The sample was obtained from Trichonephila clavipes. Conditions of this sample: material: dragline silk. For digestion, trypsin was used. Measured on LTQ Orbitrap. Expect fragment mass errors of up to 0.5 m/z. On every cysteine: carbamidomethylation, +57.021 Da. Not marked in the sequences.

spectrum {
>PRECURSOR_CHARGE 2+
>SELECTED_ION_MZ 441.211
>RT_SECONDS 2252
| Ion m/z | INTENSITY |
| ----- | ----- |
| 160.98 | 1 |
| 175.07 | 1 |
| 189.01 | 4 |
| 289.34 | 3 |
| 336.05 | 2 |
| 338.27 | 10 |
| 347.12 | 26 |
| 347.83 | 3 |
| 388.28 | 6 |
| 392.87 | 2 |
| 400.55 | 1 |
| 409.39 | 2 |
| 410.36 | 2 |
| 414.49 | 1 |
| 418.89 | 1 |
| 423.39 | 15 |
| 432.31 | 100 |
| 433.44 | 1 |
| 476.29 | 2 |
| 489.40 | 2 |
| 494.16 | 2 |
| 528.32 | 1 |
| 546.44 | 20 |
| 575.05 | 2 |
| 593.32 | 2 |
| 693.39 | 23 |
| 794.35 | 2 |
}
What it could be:
#1 STM(ox)GTVNR | 99%
Modifications: oxidation on M3; Calculated monoisotopic mass: 880.4073 Da; Share of listed intensity explained: 83%; Bonds covered: 5 of 7; Precursor neutral mass: 880.407 Da; Order not shown by the fragments: G4-T5, N7-R8
Annotation: 289.34 is y2, 388.28 is y3, 546.44 is y5, 693.39 is y6, 347.12 is y6^2, 794.35 is y7, 189.01 is b2, 494.16 is b5, 338.27 is y6-H2O^2, 432.31 is precursor-H2O^2